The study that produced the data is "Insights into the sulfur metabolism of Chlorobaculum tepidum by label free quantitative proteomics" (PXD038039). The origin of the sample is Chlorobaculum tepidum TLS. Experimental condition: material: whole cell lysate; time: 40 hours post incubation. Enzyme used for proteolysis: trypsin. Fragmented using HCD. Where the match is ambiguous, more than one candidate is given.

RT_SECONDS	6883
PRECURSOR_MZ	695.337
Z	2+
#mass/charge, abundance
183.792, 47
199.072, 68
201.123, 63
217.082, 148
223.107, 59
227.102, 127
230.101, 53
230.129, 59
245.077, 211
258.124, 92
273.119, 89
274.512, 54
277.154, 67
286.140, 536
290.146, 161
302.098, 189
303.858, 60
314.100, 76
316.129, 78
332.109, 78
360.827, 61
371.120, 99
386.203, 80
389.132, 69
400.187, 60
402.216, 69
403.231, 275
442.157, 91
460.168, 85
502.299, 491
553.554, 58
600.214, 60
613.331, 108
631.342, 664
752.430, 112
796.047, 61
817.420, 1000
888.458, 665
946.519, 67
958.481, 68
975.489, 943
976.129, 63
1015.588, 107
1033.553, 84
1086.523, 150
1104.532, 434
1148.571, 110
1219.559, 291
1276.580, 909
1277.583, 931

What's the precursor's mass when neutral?
1388.659 Da = 2 × (m/z − 1.00728).

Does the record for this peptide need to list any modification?
No, none.

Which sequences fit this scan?
IGDESAWEVIDR
Confidence: firm, 99%
Also possible: none in contention

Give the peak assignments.
ion	m/z
y2	290.146
y3	403.231
y4	502.299
y5	631.342
y6	817.420
y7	888.458
y8	975.489
y9	1104.532
y10	1219.559
y11	1276.580
b3	286.140
y2-NH3	273.119
y3-NH3	386.203
y5-H2O	613.331
y9-H2O	1086.523
internal ES-H2O	199.072
internal ES	217.082
internal AW-CO	230.129
internal DE	245.077
internal AW	258.124
internal GDE	302.098
internal DES-H2O	314.100
internal WE	316.129
internal DES	332.109
internal GDES	389.132
y11 isotope	1277.583

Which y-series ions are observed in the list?
y2, y3, y4, y5, y6, y7, y8, y9, y10 and y11.